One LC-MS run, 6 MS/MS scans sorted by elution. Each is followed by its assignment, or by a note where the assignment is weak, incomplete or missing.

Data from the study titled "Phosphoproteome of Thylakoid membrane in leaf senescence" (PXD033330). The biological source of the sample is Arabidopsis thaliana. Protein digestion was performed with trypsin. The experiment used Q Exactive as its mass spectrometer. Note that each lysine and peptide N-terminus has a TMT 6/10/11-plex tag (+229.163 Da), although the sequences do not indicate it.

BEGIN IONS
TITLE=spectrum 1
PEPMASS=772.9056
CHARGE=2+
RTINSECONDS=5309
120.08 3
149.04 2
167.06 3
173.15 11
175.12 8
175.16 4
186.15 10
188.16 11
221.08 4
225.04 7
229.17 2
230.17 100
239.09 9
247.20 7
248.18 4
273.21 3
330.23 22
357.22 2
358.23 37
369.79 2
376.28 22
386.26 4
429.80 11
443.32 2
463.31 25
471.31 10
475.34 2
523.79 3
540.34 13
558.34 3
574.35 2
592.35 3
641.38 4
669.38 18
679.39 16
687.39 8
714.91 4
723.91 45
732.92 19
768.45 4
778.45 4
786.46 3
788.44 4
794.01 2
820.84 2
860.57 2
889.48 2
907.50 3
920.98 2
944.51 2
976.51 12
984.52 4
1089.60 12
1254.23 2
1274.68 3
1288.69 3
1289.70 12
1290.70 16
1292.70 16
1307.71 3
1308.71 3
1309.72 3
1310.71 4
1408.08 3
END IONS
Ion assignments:
- 376.28: y1 +K
- 463.31: y2 +S
- 592.35: y3 +E
- 679.39: y4 +S
- 778.45: y5 +V
- 907.50: y6 +E
- 358.23: b1 +Q
- 471.31: b2 +L
- 574.35: y3-H2O
- 889.48: y6-H2O
- 976.51: y7-H3PO4
- 1089.60: y8-H3PO4
- 540.34: b3-H3PO4
- 669.38: b4-H3PO4
- 768.45: b5-H3PO4
- 984.52: b7-H3PO4
- 330.23: a1
- 443.32: a2
- 723.91: p-H3PO4++
- 230.17: tag ion
Assignment: QLS[Phospho]EVSESK
Match confidence: 95%
Modifications: phosphorylation on S3 | Molecular formula: C57[13C]8H112N13[15N]2O25P | Precursor mass error: +4.3 ppm | Matched intensity: 60%

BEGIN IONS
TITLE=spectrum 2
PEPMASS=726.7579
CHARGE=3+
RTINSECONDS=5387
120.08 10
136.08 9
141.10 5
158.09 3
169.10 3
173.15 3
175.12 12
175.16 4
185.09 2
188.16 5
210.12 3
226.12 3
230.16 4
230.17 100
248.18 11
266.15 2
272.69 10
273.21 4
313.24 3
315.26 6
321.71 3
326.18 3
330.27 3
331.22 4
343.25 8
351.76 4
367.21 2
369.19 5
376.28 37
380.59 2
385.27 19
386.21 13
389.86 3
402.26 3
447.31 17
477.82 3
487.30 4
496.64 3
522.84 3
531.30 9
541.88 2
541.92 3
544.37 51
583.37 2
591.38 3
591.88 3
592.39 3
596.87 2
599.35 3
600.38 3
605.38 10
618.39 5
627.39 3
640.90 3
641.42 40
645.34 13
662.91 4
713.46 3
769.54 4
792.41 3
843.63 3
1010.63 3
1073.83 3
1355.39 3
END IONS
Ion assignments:
- 376.28: y1 +K
- 447.31: y2 +A
- 544.37: y3 +P
- 272.69: y3++
- 641.42: y4 +P
- 343.25: b1 +I
- 769.54: b3-H3PO4
- 385.27: b3-H3PO4++
- 315.26: a1
- 266.15: internal APP
- 230.17: tag ion
Assignment: IKS[Phospho]PSATTAAAPPAK
Match confidence: 85%
Other possibilities: other, 15%
Modifications: phosphorylation on S3 | Molecular formula: C86[13C]12H168N20[15N]3O29P | Precursor mass error: +4.1 ppm | Matched intensity: 56%

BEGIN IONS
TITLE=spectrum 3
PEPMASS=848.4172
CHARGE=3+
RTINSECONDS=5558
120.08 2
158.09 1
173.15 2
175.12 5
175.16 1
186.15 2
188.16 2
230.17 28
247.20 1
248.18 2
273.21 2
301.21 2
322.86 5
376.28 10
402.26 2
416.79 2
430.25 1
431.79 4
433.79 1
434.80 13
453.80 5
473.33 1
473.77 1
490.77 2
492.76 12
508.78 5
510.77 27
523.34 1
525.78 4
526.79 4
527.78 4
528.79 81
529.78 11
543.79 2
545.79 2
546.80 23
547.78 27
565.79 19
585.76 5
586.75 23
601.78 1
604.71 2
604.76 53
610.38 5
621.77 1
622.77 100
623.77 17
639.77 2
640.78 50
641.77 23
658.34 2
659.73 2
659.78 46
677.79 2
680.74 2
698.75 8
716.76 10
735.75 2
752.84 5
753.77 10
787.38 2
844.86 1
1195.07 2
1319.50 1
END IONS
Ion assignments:
- 376.28: y1 +K
- 523.34: y2 +F
- 610.38: y3 +S
- 301.21: b1 +A
- 430.25: b2 +E
- 658.34: b4 +NN
- 787.38: b5 +E
- 752.84: b11++
- 844.86: b13-H2O++
- 273.21: a1
- 402.26: a2
- 120.08: imm(F)
- 230.17: tag ion
Assignment: AENNETERESDDSNLSFK
Match confidence: 90%
Modifications: only the fixed ones | Molecular formula: C99[13C]8H169N27[15N]2O42 | Precursor mass error: +4.3 ppm | Matched intensity: 9%

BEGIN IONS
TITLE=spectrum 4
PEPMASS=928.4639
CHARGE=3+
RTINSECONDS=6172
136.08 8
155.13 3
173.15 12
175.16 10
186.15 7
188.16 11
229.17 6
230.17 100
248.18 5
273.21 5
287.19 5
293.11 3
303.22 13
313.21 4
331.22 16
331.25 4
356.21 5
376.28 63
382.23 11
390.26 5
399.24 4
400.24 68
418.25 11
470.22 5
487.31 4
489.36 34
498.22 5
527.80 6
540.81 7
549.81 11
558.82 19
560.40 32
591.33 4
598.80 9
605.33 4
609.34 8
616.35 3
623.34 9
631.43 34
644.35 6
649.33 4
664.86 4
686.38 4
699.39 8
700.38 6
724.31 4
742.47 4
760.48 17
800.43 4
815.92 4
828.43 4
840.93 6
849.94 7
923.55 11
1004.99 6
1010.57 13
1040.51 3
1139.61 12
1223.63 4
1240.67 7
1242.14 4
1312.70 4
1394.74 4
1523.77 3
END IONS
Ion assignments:
- 376.28: y1 +K
- 489.36: y2 +I
- 560.40: y3 +A
- 631.43: y4 +A
- 760.48: y5 +E
- 923.55: y6 +Y
- 1010.57: y7 +S
- 1139.61: y8 +E
- 1240.67: y9 +T
- 331.22: b1 +T
- 498.22: b2 +S[Phospho]
- 724.31: b4 +PE
- 598.80: b6++ +KD
- 742.47: y5-H2O
- 1223.63: y9-NH3
- 1394.74: y11-CH4SO
- 1523.77: y12-CH4SO
- 400.24: b2-H3PO4
- 549.81: b6-H3PO4++
- 303.22: a1
- 470.22: a2
- 293.11: internal YE
- 487.31: internal EK
- 699.39: internal PEKD
- 828.43: internal PEKDE
- 136.08: imm(Y)
- 230.17: tag ion
Assignment: TS[Phospho]PEKDEM[Oxidation]ATESYEAAIK
Match confidence: 80%
Other possibilities: TSPEKDEM[Oxidation]AT[Phospho]ESYEAAIK, 15%
The doubt is over which residue is modified.

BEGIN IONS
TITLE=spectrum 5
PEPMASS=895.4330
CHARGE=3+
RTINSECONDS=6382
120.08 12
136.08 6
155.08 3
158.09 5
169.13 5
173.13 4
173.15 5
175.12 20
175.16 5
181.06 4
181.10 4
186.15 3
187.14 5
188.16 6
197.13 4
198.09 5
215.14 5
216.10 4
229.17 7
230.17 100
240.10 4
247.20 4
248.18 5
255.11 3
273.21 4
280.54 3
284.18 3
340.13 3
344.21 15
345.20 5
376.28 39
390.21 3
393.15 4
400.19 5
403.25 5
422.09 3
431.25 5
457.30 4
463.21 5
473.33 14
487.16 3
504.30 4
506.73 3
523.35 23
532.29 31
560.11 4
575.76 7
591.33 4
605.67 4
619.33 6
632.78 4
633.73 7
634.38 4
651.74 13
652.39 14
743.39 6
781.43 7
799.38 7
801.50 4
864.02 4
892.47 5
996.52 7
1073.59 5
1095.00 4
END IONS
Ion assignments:
- 376.28: y1 +K
- 523.35: y2 +F
- 652.39: y3 +E
- 781.43: y4 +E
- 996.52: y6 +SQ
- 344.21: b1 +N
- 431.25: b2 +S
- 532.29: b3 +T
- 619.33: b4 +S
- 634.38: y3-H2O
- 892.47: y5-NH3
- 403.25: a2
- 504.30: a3
- 591.33: a4
- 120.08: imm(F)
- 230.17: tag ion
Assignment: NSTSS[Phospho]ESGSQSITLSQEEFK
Match confidence: 35%
Other possibilities: NSTSSES[Phospho]GSQSITLSQEEFK, 20%; NSTSSESGSQSIT[Phospho]LSQEEFK, 10%; NSTSSESGS[Phospho]QSITLSQEEFK, 10%; other, 25%
The doubt is over which residue is modified.

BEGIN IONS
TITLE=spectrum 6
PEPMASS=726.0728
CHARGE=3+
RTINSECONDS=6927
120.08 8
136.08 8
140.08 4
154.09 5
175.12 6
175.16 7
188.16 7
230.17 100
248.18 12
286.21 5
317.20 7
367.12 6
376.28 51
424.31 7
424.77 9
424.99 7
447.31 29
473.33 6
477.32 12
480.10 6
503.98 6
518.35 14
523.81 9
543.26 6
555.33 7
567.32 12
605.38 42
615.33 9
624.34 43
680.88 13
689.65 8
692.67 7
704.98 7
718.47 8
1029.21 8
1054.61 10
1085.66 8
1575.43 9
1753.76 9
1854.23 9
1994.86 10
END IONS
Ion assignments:
- 376.28: y1 +K
- 447.31: y2 +A
- 518.35: y3 +A
- 605.38: y4 +S
- 718.47: y5 +I
- 424.77: b3++ +KFN
- 523.81: b5-H3PO4++
- 567.32: b6-H3PO4++
- 624.34: b7-H3PO4++
- 680.88: b8-H3PO4++
- 120.08: imm(F)
- 230.17: tag ion
Assignment: KFNS[Phospho]ESNLISAAK
Match confidence: 90%
Other possibilities: KFNSES[Phospho]NLISAAK, 10%
The doubt is over which residue is modified.
Modifications: phosphorylation on S4 | Molecular formula: C85[13C]12H162N20[15N]3O30P | Precursor mass error: +2.6 ppm | Matched intensity: 61%